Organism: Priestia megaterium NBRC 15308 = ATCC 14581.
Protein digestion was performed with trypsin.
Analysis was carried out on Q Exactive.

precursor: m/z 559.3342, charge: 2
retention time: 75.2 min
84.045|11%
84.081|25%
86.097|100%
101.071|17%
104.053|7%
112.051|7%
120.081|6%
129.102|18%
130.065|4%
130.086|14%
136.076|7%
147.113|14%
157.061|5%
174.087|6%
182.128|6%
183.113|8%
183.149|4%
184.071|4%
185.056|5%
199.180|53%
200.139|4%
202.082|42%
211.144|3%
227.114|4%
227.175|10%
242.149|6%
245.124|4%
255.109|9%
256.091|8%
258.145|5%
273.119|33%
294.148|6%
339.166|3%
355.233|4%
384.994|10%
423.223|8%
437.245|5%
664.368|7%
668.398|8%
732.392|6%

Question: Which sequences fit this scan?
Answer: LIQVGAIFEK 99%

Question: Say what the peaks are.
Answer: [(84.045, "imm. E-H2O"), (84.081, "imm. K-NH3"), (86.097, "imm. L/I"), (101.071, "imm. Q"), (120.081, "imm. F"), (129.102, "y1-H2O"), (130.086, "y1-NH3"), (147.113, "y1"), (199.180, "a2"), (227.175, "b2"), (242.149, "int. IQ"), (258.145, "y2-H2O"), (355.233, "b3"), (423.223, "y3"), (437.245, "y8-H2O 2+"), (664.368, "y6")]

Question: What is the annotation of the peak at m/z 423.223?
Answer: That's y3 at m/z 423.223, in other words the last 3 residues (FEK), charge 1+.

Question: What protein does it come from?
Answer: Relaxasome subunit MobC (BG04_6007, A0A0B6AHI3), residues 44 to 53.

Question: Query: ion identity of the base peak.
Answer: The m/z 86.097 peak is imm. L/I, meaning the immonium ion of leucine or isoleucine.

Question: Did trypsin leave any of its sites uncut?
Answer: It has none.